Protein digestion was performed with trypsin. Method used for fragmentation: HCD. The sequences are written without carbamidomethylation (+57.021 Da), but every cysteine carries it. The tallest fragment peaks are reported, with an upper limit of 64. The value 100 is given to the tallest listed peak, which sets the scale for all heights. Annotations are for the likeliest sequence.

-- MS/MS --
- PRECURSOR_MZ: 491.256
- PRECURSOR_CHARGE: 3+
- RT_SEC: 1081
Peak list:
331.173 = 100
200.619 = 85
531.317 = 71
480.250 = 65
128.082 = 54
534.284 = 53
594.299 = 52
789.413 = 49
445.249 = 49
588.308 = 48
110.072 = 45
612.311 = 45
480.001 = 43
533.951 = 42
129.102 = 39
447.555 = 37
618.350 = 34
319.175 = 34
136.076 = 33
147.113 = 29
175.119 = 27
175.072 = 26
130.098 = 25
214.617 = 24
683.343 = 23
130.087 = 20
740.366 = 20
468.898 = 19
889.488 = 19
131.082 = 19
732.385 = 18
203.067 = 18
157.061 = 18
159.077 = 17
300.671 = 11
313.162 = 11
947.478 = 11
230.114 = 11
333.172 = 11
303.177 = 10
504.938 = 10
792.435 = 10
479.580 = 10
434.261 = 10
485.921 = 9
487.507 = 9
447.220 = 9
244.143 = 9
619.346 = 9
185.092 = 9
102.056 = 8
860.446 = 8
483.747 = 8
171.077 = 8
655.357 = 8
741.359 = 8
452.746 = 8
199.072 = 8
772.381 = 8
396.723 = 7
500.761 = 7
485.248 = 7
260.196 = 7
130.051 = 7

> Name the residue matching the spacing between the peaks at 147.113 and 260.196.
With a residue mass of 113.084, leucine or isoleucine (L/I) matches the gap of 113.083.

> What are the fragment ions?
{"129.102": "y1-H2O", "130.087": "y1-NH3", "147.113": "y1", "214.617": "b4(2+)", "244.143": "b2", "260.196": "y2", "300.671": "y6-H2O(2+)", "303.177": "a3", "313.162": "b3-H2O", "331.173": "b3", "333.172": "b7-H2O(2+)", "434.261": "y4", "485.248": "p-H2O(3+)", "531.317": "y5", "594.299": "b6-H2O", "612.311": "b6", "618.350": "y6", "655.357": "a7", "683.343": "b7", "732.385": "y7", "740.366": "b8", "772.381": "y8-NH3", "789.413": "y8", "860.446": "y9", "947.478": "y10"}

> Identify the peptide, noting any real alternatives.
RSSPPSAGNSPSSLK
Conf.: 99%
Close rivals: -

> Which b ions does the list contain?
b2, b3, b4, b6, b7 and b8.

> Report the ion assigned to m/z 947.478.
The peak at m/z 947.478 is the ion y10, which here means the last 10 residues (SAGNSPSSLK), charge 1+.

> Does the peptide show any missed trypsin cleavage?
The missed-cleavage count is 1, with no cut after R1.